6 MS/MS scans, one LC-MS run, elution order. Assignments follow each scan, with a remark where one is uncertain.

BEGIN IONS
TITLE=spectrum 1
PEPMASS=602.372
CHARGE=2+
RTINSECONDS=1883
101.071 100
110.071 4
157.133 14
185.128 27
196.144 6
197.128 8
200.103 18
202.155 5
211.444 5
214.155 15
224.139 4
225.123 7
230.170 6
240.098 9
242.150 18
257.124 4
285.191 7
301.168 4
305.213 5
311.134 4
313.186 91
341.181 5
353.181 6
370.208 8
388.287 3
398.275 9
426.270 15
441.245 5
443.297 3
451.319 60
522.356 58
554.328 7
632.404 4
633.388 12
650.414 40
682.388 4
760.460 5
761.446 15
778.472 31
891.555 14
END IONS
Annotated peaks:
101.071,imm Q
157.133,a2
185.128,b2
200.103,int(AQ)
214.155,int(QI-CO)
242.150,int(QI)
257.124,int(QQ)
285.191,a3
305.213,whole tag
313.186,b3
370.208,int(QIQ)
398.275,a4
426.270,b4
441.245,int(AQIQ)
451.319,y1
522.356,y2
554.328,b5
632.404,y3-H2O
633.388,y3-NH3
650.414,y3
682.388,b6
760.460,y4-H2O
761.446,y4-NH3
778.472,y4
891.555,y5
Potential peptides: {"LAQIQQAK(+304.21)": "99%"}

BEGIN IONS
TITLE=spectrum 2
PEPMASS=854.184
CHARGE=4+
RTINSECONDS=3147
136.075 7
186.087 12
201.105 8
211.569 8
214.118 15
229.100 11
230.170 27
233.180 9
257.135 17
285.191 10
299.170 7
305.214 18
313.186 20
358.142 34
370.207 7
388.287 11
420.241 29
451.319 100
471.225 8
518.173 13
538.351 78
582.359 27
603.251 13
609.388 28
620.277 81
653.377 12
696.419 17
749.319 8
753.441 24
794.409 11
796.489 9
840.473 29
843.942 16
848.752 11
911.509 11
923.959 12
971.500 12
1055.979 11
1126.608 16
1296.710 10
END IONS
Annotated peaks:
136.075,imm Y
186.087,int(GQ)
201.105,int(PM-CO)
229.100,int(PM)
299.170,int(LGQ)
305.214,whole tag
358.142,int(PME)
370.207,int(LGQA)
451.319,y1
471.225,int(PMEL)
518.173,int(C(+57.02)PME)
538.351,y2
609.388,y3
696.419,y4
753.441,y5
794.409,b8^2
840.473,y6
843.942,b9^2
911.509,y7
923.959,b10^2
Potential peptides: {"(+304.21)-K(+304.21)QEDGEEYVC(+57.02)PMELGQASGSASK(+304.21) at M+1": "90%"}

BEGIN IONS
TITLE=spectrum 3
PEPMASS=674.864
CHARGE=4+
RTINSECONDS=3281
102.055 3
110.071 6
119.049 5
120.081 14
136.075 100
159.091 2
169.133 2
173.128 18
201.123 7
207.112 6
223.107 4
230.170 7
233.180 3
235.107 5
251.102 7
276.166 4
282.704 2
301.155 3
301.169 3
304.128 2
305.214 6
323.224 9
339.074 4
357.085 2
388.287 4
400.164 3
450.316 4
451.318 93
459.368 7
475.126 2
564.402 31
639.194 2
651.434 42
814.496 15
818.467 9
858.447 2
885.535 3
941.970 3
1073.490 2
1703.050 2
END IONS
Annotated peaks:
102.055,imm E
136.075,imm Y
173.128,int(SL-CO)
201.123,int(SL)
207.112,int(YA-CO)
223.107,int(SY-CO)
235.107,int(YA)
251.102,int(SY)
282.704,y2^2
305.214,whole tag
451.318,y1
564.402,y2
651.434,y3
814.496,y4
818.467,b4
885.535,y5
941.970,b13^2
Potential peptides: {"(+304.21)-ERIDTRN(+0.98)ELESYAYSLK(+304.21)": "70%", "another sequence or form": "30%"}

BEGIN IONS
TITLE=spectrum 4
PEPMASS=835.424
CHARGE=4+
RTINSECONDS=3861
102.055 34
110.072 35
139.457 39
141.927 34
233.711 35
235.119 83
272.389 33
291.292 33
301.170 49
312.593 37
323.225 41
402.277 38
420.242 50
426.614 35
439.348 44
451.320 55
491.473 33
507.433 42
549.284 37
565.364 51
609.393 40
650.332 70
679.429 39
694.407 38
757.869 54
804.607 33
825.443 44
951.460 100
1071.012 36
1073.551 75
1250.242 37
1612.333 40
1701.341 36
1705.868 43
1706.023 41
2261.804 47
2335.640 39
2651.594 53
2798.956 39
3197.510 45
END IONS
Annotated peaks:
102.055,imm E
110.072,imm H
420.242,b1
451.320,y1
549.284,b2
565.364,y2
650.332,b3
694.407,y3
825.443,y4
951.460,b6
Potential peptides: {"(+304.21)-DETVSDC(+57.02)SPHIANIGRLVEDMENK(+304.21) at M+1": "90%"}

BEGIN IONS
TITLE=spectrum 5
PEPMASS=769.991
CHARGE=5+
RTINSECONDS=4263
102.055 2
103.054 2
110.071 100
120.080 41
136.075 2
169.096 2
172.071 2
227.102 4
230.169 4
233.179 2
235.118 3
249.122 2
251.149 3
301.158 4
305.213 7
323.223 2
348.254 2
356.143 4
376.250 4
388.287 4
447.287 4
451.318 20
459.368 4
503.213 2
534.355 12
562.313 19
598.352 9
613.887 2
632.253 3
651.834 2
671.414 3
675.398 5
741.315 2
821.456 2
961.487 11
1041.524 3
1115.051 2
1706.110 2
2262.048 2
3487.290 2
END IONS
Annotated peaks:
102.055,imm E
110.071,imm H
120.080,imm F
172.071,int(NG)
227.102,int(PE)
235.118,int(HP)
249.122,int(FT)
251.149,int(LH)
305.213,whole tag
348.254,a1
356.143,int(PEE)
376.250,b1
447.287,b2
451.318,y1
503.213,int(PEEF)
534.355,y2-CH4SO
562.313,b3
598.352,y2
632.253,int(PEEFE)
671.414,y3-CH4SO
675.398,b4
961.487,b7
Potential peptides: {"(+304.21)-AADLNGDLTATREEFTAFLHPEEFEHM(+15.99)K(+304.21) at M+2": "85%", "another sequence or form": "15%"}

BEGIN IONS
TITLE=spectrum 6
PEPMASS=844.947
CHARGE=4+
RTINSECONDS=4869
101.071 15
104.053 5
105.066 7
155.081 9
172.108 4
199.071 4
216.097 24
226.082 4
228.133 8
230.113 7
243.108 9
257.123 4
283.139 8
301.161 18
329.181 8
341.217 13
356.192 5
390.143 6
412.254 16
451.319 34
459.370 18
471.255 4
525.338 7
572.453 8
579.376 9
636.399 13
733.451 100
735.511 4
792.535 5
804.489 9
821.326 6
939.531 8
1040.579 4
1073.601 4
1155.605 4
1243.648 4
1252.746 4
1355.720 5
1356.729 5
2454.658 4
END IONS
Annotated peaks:
101.071,imm Q
104.053,imm M
155.081,int(PG)
199.071,b2-NH3
216.097,b2
228.133,int(IN)
230.113,int(TQ)
243.108,int(NQ)
257.123,int(QQ)
283.139,int(PGQ)
329.181,b3
356.192,int(INQ)
390.143,int(C(+57.02)TQ)
451.319,y1
471.255,b5
579.376,y2
636.399,y3
733.451,y4
804.489,y5
939.531,b10
1040.579,b11
1155.605,b12
1355.720,b14
1356.729,b14 13C
Potential peptides: {"SQLAAAARAVTDSINQLITMC(+57.02)TQQAPGQK(+304.21)": "90%"}

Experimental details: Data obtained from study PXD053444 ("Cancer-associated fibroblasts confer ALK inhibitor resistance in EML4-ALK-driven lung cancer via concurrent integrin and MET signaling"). Taxonomy: Homo sapiens. The sample: run type: fraction series; extract: whole proteome (no phospho-enrichment); tmt channels: vehicle (DMSO) or ALK inhibitor (AL1), monoculture or coculture with fibroblasts, 4 replicates each; fraction: 11. Proteins were proteolysed with trypsin. Run on Q Exactive, fragmented with HCD.